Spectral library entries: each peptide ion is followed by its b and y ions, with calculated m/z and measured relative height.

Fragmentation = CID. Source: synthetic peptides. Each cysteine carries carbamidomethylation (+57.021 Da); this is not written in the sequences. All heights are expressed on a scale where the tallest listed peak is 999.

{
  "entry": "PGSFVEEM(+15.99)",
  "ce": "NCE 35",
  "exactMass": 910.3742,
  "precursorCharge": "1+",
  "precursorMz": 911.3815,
  "peakList": [[295.096, 20, "y2"], [389.182, 190, "b4"], [424.138, 50, "y3"], [488.250, 480, "b5"], [523.207, 120, "y4"], [617.293, 619, "b6"], [670.275, 80, "y5"], [746.336, 999, "b7"], [757.307, 50, "y6"], [814.329, 30, "y7"]]
}

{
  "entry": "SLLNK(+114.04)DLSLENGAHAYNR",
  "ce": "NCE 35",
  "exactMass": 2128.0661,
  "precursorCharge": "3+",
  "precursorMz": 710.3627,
  "peakList": [[226.616, 33, "y3++"], [289.162, 17, "y2"], [314.207, 50, "b3"], [330.664, 50, "y5++"], [366.183, 17, "y6++"], [394.694, 50, "y7++"], [428.250, 33, "b4"], [449.753, 33, "b7++"], [452.225, 266, "y3"], [516.236, 83, "y9++"], [523.262, 183, "y4"], [572.778, 150, "y10++"], [616.294, 300, "y11++"], [660.321, 200, "y5"], [670.388, 150, "b5"], [671.354, 50, "b11++"], [672.836, 999, "y12++"], [730.350, 433, "y13++"], [731.358, 250, "y6"], [735.383, 33, "b13++"], [785.415, 117, "b6"], [788.380, 83, "y7"], [803.913, 67, "b14++"], [839.431, 50, "b15++"], [851.419, 566, "y14++"], [898.499, 166, "b7"], [902.423, 133, "y8"], [908.440, 500, "y15++"], [920.963, 33, "b16++"], [964.982, 583, "y16++"], [977.984, 33, "b17++"], [985.531, 33, "b8"], [1021.524, 17, "y17++"], [1031.465, 50, "y9"], [1098.615, 33, "b9"], [1144.549, 17, "y10"], [1227.658, 17, "b10"], [1231.581, 33, "y11"]]
}

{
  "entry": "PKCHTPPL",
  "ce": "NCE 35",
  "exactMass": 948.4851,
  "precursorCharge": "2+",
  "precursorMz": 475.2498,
  "peakList": [[226.155, 60, "b2"], [229.155, 270, "y2"], [326.207, 999, "y3"], [361.176, 30, "b6++"], [386.186, 40, "b3"], [409.703, 190, "b7++"], [427.255, 150, "y4"], [523.245, 100, "b4"], [564.314, 20, "y5"], [624.292, 509, "b5"], [721.345, 50, "b6"], [724.345, 80, "y6"], [852.440, 20, "y7"]]
}

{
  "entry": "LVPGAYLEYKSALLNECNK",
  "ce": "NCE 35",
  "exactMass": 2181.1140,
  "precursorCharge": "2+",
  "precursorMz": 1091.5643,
  "peakList": [[421.186, 33, "y3"], [550.229, 17, "y4"], [664.272, 83, "y5"], [777.356, 100, "y6"], [843.461, 17, "b8"], [872.932, 50, "y14++"], [890.440, 83, "y7"], [908.451, 17, "y15++"], [961.477, 67, "y8"], [985.488, 999, "y17++"], [1006.524, 33, "b9"], [1035.022, 33, "y18++"], [1048.509, 216, "y9"], [1176.604, 100, "y10"], [1221.651, 17, "b11"], [1292.688, 17, "b12"], [1339.667, 133, "y11"], [1405.773, 33, "b13"], [1468.710, 83, "y12"], [1518.857, 17, "b14"], [1581.794, 50, "y13"], [1744.857, 17, "y14"], [1969.969, 17, "y17"]]
}

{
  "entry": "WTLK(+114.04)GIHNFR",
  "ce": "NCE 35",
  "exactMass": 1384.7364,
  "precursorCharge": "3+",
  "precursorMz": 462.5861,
  "peakList": [[175.119, 10, "y1"], [287.148, 130, "y4++"], [288.134, 140, "b2"], [322.187, 30, "y2"], [343.690, 20, "y5++"], [372.201, 230, "y6++"], [401.218, 10, "b3"], [407.235, 110, "b6++"], [436.230, 200, "y3"], [475.764, 10, "b7++"], [493.270, 340, "y7++"], [532.785, 30, "b8++"], [549.812, 999, "y8++"], [573.289, 120, "y4"], [600.336, 579, "y9++"], [606.320, 669, "b9++"], [643.356, 30, "b4"], [743.395, 70, "y6"], [813.462, 10, "b6"]]
}

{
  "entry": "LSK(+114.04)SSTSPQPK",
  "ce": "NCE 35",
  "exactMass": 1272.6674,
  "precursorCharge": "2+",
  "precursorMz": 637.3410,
  "peakList": [[201.123, 10, "b2"], [244.166, 390, "y2"], [443.261, 270, "b3"], [469.277, 360, "y4"], [515.762, 20, "b9++"], [530.293, 160, "b4"], [537.283, 999, "y9++"], [556.309, 180, "y5"], [564.288, 30, "b10++"], [580.799, 480, "y10++"], [617.325, 40, "b5"], [657.357, 100, "y6"], [718.373, 80, "b6"], [744.389, 240, "y7"], [805.405, 170, "b7"], [831.421, 619, "y8"], [902.458, 20, "b8"], [1030.516, 599, "b9"], [1073.559, 20, "y9"]]
}